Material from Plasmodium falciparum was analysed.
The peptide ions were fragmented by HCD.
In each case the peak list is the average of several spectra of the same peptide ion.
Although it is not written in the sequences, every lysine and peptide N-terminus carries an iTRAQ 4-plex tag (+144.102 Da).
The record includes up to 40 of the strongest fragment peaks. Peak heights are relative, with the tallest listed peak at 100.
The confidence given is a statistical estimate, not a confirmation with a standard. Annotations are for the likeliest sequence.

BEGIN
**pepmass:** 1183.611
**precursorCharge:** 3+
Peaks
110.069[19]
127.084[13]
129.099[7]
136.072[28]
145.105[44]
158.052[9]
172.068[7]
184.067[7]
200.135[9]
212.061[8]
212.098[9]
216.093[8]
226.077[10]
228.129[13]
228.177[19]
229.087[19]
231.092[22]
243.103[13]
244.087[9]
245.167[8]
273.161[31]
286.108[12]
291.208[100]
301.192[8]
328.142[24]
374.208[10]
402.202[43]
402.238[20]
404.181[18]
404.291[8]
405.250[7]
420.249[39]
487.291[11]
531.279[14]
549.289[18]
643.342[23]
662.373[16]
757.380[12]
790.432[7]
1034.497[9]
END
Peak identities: y1 +K = 291.21; y2 +E = 420.25; y3 +E = 549.29; y4 +L = 662.37; y5 +Q = 790.43; b1 +Q = 273.16; b2 +E = 402.20; b4 +LQ = 643.34; b5 +N = 757.38; b7 +NY = 1034.50; y2-H2O = 402.24; y3-H2O = 531.28; a1 = 245.17; a2 = 374.21; a3 = 487.29; internal IN-CO = 200.14; internal NE-CO = 216.09; internal NE-H2O = 226.08; internal IN = 228.13; internal NN = 229.09; internal QN = 243.10; internal NE = 244.09; immonium Y = 136.07; cleaved tag = 145.11
Matches:
* QELQNNYNQQINQLKEELNEQLEEK (0.90)
Mods: only the fixed ones | Elemental formula: C143[13C]9H246N41[15N]3O53 | Bond coverage: 10 of 24 | Order not fixed by the main ion series: L3-Q4, N6-Y7, N8-E20